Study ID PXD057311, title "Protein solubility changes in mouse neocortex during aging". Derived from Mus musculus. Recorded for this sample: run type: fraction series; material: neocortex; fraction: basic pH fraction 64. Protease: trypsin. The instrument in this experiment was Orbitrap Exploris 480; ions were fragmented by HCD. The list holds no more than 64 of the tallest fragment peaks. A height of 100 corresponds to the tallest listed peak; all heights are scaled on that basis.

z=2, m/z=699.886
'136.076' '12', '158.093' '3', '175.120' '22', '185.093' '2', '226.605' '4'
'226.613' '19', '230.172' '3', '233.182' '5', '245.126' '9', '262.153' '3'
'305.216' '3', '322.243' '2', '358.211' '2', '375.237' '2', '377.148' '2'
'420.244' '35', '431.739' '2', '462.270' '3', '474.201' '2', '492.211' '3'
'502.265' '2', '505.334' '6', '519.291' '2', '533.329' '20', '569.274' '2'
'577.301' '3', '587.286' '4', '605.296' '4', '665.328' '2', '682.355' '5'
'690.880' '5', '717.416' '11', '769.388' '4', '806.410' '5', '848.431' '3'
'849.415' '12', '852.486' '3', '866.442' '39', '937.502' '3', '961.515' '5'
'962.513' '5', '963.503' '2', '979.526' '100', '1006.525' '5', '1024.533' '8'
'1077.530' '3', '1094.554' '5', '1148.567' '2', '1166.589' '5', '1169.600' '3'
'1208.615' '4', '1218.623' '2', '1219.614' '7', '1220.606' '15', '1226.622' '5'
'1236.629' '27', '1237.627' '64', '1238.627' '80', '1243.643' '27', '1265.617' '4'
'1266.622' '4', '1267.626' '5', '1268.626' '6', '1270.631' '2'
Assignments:
136.076,imm(Y)
158.093,y1-NH3
175.120,y1
185.093,internal-PS
245.126,y2-NH3
262.153,y2
305.216,intact tag
358.211,y3-NH3
375.237,y3
420.244,b1
462.270,y4
492.211,internal-PSYGS
502.265,y5-NH3
505.334,a2
519.291,y5
533.329,b2
605.296,internal-PSYGSL
665.328,y6-NH3
682.355,y6
690.880,parent-H2O++
717.416,b4
769.388,y7
848.431,y8-H2O
849.415,y8-NH3
866.442,y8
937.502,b6
961.515,y9-H2O
962.513,y9-H2O 13C
979.526,y9
1006.525,b7-H2O
1024.533,b7
Call: [TMTpro]-DIPSYGSLSR
Match probability: 99%
PTMs: a TMTpro tag on the N-terminus
Formula: C55[13C]7H100N14[15N]2O20
Monoisotopic mass: 1397.7475 Da
Matched intensity: 51%
Bond coverage: 9 of 9
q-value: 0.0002
Protein match: Splicing regulator ARVCF (Arvcf, P98203)
Residues whose order the peaks leave open: none